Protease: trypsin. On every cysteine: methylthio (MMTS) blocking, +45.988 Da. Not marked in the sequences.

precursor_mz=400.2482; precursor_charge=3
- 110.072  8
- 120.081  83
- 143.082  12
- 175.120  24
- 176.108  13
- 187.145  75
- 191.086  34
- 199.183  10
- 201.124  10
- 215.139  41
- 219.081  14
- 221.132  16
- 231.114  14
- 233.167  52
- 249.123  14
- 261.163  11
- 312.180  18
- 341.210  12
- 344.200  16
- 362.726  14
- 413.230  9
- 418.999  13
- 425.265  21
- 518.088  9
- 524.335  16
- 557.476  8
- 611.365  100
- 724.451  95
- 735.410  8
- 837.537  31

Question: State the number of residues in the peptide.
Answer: 10 residues long.

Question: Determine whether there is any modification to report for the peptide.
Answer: None to report.

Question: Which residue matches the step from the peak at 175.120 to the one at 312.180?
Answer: Gap 137.060: histidine (H), residue mass 137.059.

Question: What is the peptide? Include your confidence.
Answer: IFTLLSVLHR
Chance of being right: 0.99

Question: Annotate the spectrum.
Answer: 110.072 imm. H; 120.081 imm. F; 175.120 y(1); 187.145 internal-TL-CO; 201.124 internal-LS; 215.139 internal-TL; 221.132 internal-FT-CO; 231.114 internal-FT-H2O; 233.167 a(2); 249.123 internal-FT; 261.163 b(2); 312.180 y(2); 344.200 b(3)-H2O; 362.726 y(6)(2+); 425.265 y(3); 524.335 y(4); 611.365 y(5); 724.451 y(6); 837.537 y(7)